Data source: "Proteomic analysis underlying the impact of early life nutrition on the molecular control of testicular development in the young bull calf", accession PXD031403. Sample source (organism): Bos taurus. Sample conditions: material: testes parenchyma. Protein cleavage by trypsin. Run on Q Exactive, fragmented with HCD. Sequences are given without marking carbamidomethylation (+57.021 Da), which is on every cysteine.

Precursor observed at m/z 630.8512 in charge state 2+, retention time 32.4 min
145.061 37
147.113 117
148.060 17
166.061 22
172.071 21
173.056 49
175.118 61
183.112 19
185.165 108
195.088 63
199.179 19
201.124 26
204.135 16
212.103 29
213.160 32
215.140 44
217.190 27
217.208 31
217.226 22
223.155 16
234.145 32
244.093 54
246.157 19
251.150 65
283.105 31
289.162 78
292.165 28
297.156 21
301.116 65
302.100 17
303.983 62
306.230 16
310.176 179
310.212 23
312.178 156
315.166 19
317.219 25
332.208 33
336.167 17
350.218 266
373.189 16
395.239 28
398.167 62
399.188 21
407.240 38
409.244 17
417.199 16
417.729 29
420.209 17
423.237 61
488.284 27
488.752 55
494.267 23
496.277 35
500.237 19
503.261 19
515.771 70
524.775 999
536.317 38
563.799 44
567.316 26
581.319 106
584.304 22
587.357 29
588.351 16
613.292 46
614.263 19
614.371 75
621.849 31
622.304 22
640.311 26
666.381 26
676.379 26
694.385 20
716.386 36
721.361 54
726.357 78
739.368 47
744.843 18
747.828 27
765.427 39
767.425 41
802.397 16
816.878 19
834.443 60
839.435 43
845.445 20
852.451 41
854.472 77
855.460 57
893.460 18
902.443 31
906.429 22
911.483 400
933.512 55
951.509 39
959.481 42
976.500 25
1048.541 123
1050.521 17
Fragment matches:
147.113  y1
310.176  y2
409.244  y3
496.277  y4
567.316  y5
666.381  y6
767.425  y7
854.472  y8
911.483  y9
1048.541  y10
524.775  y10++
581.319  y11++
213.160  b2
350.218  b3
407.240  b4
494.267  b5
694.385  b7
765.427  b8
852.451  b9
292.165  y2-H2O
893.460  y9-H2O
515.771  y10-H2O++
332.208  b3-H2O
289.162  b6-H2O++
676.379  b7-H2O
834.443  b9-H2O
417.729  b9-H2O++
933.512  b10-H2O
185.165  a2
621.849  precursor-H2O++
145.061  int. GS
183.112  int. TV-H2O
195.088  int. HG
201.124  int. TV
223.155  int. LH-CO
251.150  int. LH
Sequence: VLHGSTVASVYK
Probability: 99%
PTMs: none
Chemical formula: C57H93N15O17
Monoisotopic mass: 1259.6874 Da
Precursor mass error: +0.4 ppm
Cleavages seen: 11 of 11
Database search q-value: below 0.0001
From protein: Paraoxonase (PON1, Q2KIW1)
Protein positions: 327-338
Stretches of unproven order: none
Further peaks fit a co-eluting peptide: VSVHIIEGDHR, 2+, precursor 631.34. Ions: y1 175.118, y2 312.178, b4 423.237, b5 536.317, y6 726.357, y7 839.435, y8 976.500